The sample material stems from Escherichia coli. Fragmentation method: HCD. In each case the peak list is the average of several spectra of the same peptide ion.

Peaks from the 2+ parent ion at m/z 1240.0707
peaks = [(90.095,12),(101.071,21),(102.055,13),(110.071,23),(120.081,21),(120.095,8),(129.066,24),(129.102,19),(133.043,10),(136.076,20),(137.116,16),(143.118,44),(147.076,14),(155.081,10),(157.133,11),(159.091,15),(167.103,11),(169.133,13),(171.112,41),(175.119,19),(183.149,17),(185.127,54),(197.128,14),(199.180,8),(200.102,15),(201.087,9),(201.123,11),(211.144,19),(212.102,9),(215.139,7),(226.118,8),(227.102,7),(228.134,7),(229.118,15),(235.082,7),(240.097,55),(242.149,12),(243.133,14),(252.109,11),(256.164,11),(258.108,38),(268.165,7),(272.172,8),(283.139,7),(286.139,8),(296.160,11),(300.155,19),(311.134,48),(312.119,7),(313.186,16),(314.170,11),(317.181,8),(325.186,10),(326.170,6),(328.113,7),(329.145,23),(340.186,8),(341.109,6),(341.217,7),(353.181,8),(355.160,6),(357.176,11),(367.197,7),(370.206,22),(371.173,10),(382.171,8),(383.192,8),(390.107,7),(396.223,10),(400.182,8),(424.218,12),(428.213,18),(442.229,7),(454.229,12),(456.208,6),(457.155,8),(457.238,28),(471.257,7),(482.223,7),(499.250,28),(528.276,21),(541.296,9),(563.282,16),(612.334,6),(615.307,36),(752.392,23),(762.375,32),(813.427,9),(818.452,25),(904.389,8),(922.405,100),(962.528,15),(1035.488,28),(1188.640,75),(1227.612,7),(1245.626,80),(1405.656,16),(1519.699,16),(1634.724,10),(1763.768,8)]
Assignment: AVEQALE(cam)DNC(cam)PLIC(cam)FSASGGAR(cam)
Certainty: 30%
Alternative assignments: AVEQALED(cam)NC(cam)PLIC(cam)FSASGGAR(cam), 25%
Fragment assignments, assuming the first: a2 = 143.118 | b2 = 171.112 | b5 = 499.250 | Imm-Q = 101.071 | Imm-F = 120.081 | b3 = 300.155 | b4 = 428.213 | Imm-E = 102.055 | Imm-C(cam) = 133.043 | b5-NH3 = 482.223 | a5 = 471.257 | b6 = 612.334